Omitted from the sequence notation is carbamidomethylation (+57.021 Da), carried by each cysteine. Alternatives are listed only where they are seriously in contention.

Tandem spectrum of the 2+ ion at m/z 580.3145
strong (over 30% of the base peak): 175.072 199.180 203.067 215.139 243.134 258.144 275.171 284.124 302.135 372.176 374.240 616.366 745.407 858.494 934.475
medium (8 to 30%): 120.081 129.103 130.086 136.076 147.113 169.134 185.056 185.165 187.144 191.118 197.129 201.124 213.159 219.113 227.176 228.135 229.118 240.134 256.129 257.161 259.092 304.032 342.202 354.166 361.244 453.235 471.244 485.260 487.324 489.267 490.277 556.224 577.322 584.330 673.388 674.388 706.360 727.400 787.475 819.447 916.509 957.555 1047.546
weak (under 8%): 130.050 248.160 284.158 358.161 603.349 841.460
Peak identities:
284.12,b3-18
745.41,y6
858.49,y7
374.24,y3
258.14,y2-17
616.37,y5
275.17,y2
203.07,b2
175.07,a2
302.14,b3
185.17,VI-28 internal
147.11,y1
257.16,y2-18
487.32,y4
471.24,VIEE internal
129.10,y1-18
259.09,EE internal
342.20,VIE internal
185.06,b2-18
228.14,VQ internal
130.09,y1-17
727.40,y6-18
957.56,y8
213.16,VI internal
841.46,y7-17
First choice: DSVIEEIVQK - 99%
PTMs: none
Chemical formula: C50H86N12O19
Calculated mass: 1158.6132 Da
Backbone bonds with an ion: 8 of 9
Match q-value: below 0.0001
Protein's organism: Helicobacter cinaedi
Looks chimeric with: EIELALGDGIK (2+, m/z 579.32): b2 243.13, b3 372.18, b4 485.26, y5 489.27, y7 673.39

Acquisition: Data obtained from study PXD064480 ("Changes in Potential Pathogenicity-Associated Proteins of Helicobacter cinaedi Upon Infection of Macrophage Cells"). This sample is of Helicobacter cinaedi CCUG 18818 = ATCC BAA-847 origin. Cleavage enzyme: trypsin. The peptides were measured on Q Exactive HF.